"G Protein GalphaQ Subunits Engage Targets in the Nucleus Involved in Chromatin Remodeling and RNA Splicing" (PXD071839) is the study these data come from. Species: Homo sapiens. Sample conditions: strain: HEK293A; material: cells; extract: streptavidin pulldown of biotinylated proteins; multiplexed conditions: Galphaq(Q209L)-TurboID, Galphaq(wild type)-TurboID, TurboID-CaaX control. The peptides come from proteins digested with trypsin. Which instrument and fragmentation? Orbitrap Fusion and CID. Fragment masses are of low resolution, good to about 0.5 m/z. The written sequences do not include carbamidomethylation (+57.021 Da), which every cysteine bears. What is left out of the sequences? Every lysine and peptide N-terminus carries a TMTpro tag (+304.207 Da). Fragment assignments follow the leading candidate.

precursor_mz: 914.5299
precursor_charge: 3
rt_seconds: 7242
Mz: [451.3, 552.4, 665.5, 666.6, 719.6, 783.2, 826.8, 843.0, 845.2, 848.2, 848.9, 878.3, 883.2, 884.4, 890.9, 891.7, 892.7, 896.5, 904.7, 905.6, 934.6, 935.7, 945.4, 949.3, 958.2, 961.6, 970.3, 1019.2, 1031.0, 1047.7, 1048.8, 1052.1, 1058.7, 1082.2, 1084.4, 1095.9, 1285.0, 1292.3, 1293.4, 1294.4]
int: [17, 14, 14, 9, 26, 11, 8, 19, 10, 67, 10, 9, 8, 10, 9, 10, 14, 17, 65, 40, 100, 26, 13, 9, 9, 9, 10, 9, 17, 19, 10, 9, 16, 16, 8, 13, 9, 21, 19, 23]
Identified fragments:
mz,ion
451.3,y_1
552.4,y_2
665.5,y_3
934.6,y_6
1047.7,y_7
843.0,y_12++
1058.7,b_7
719.6,b_10++
848.2,b_12++
904.7,b_13++
1095.9,b_17++
935.7,y_6 M+1
1048.8,y_7 M+1
Potential peptides:
1) LVSNNILHNQQELPTALTK - 99%
Formula: C109[13C]14H207N29[15N]4O36 | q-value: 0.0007 | Observed mass: 2740.568 Da | Residues the ladder does not order: L1-L7, H8-Q10, Q11-E12, P14-A16